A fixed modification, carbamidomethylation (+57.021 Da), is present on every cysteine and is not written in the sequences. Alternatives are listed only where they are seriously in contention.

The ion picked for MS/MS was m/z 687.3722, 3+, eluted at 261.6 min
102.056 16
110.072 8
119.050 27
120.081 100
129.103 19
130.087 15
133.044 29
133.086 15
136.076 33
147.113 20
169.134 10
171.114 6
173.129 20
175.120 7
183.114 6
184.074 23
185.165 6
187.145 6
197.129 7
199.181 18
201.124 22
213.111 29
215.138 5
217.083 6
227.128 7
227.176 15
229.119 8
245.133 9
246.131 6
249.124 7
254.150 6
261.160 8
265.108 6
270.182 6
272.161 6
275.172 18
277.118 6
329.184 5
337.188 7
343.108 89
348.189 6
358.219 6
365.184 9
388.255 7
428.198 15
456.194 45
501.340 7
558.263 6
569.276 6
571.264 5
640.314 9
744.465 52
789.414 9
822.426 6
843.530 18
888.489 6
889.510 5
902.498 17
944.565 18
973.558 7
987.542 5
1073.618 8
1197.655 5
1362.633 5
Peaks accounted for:
102.056	E immonium
120.081	F immonium
129.103	y1-H2O
130.087	y1-NH3
133.044	C(cam) immonium
147.113	y1
171.114	internal LG
199.181	internal IL-CO
201.124	y2-NH3
227.176	internal IL
249.124	internal FE-CO
254.150	internal LAS-H2O
261.160	internal IF
272.161	internal LAS
275.172	y3
277.118	internal FE
343.108	b3
388.255	y4
428.198	a4
456.194	b4
501.340	y5
569.276	b5
640.314	b6
744.465	y8
822.426	b8-H2O
843.530	y9
1073.618	y11
Best hit: [Gln->pyro-Glu]-QACILASIFETVGSVLLGAK (confident)
Formula: C93H154N22O28S; Monoisotopic mass: 2059.1024 Da; Error: -3.7 ppm; Cleavages seen: 11 of 19; Protein: Sodium-dependent phosphate transporter 1 (SLC20A1, Q8WUM9); Position in protein: 61-80; Protein's organism: Homo sapiens; Neutral mass: 2059.095 Da; Order not shown by the fragments: Q1-C3, S7-F9, E10-T11, G13-V15, G18-A19

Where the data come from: The specimen is from Homo sapiens. Sample details: material: cells; extract: HLA class I bound peptides (immunoprecipitation); fraction: SCX fraction 3. Fragmentation mode: HCD.